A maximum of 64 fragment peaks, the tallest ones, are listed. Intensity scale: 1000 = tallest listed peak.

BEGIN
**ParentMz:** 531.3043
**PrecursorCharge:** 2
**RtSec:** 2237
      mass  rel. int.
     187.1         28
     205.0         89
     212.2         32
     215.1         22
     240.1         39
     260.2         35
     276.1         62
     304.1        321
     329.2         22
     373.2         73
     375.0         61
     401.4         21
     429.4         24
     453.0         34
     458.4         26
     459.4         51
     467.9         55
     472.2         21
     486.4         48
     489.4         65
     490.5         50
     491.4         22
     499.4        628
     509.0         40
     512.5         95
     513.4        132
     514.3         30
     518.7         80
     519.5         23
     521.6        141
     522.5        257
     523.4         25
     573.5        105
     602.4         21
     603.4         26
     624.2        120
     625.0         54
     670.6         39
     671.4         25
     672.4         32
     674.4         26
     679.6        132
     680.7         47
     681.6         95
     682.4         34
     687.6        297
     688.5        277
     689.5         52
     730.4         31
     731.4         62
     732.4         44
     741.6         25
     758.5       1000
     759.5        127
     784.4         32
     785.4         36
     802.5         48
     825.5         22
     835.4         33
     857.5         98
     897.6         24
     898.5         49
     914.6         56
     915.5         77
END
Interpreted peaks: y(2) +IK at 260.2; y(3) +L at 373.2; y(4) +I at 486.4; y(5) +S at 573.5; y(6) +N at 687.6; y(7) +A at 758.5; y(8) +V at 857.5; y(9) +G at 914.6; b(2) +M[+15.9949]G at 205.0; b(3) +V at 304.1; b(8) at 802.5; b(9) +I at 915.5; b(2)-H2O at 187.1; b(5)-NH3 at 472.2; b(8)-H2O at 784.4; b(8)-NH3 at 785.4; b(9)-NH3 at 898.5; a(3) at 276.1; precursor-H2O(2+) at 522.5; y(7)+i at 759.5
Proposed peptide: M[+15.9949]GVANSILIK [very high]
Modifications: oxidation on M1; Molecular formula: C46H84N12O14S; Theoretical neutral mass: 1060.5951 Da; Intensity explained: 49%; Cleavages seen: 9 of 9; Precursor neutral mass: 1060.594 Da

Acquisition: For digestion, trypsin was used. These are CID spectra acquired on LTQ Orbitrap Velos. Fragment tolerance: 0.5 m/z.